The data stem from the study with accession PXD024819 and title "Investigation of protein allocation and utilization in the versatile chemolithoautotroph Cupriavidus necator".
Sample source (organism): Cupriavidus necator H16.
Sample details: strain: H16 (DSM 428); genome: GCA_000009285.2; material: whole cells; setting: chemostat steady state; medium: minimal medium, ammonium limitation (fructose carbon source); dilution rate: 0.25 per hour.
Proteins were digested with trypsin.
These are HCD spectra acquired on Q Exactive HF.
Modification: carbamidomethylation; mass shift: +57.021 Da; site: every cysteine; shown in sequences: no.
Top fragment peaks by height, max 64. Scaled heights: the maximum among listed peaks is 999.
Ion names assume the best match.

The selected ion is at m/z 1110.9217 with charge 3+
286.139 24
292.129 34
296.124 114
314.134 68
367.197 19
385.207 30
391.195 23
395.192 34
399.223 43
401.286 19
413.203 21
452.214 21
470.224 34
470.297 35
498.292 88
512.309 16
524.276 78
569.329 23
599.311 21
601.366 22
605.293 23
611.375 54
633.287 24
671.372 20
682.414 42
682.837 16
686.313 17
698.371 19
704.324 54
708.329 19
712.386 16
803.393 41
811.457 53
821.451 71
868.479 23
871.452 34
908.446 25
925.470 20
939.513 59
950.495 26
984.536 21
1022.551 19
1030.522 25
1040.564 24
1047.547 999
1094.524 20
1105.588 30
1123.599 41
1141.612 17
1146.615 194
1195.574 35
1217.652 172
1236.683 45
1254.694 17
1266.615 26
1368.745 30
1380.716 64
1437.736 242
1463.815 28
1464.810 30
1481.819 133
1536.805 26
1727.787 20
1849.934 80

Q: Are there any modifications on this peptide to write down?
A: Modifications to report: none.

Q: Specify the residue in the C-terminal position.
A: Arginine, symbol R.

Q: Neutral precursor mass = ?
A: Computed: 3329.743 Da. Method: (m/z − 1.00728) × 3.

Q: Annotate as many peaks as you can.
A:
  401.286 y3
  601.366 y5
  821.451 y7
  950.495 y8
  1047.547 y9
  524.276 y9++
  1146.615 y10
  1217.652 y11
  1380.716 y12
  1437.736 y13
  1536.805 y14
  1849.934 y17
  925.470 y17++
  399.223 b4
  498.292 b5
  611.375 b6
  682.414 b7
  811.457 b8
  868.479 b9
  939.513 b10
  1040.564 b11
  1141.612 b12
  1254.694 b13
  1368.745 b14
  1481.819 b15
  1030.522 y9-NH3
  1022.551 b11-H2O
  1123.599 b12-H2O
  1236.683 b13-H2O
  1463.815 b15-H2O
  470.297 a5
  286.139 internal-EGV
  292.129 internal-GYA
  296.124 internal-PDT-H2O
  314.134 internal-PDT
  391.195 internal-VGYA
  413.203 internal-PDTV
  470.224 internal-PDTVG
  633.287 internal-PDTVGY
  1464.810 b15-H2O iso1

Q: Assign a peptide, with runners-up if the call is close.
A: VLEGVIAEGATTINLPDTVGYAVPEGYAELIR, 0.99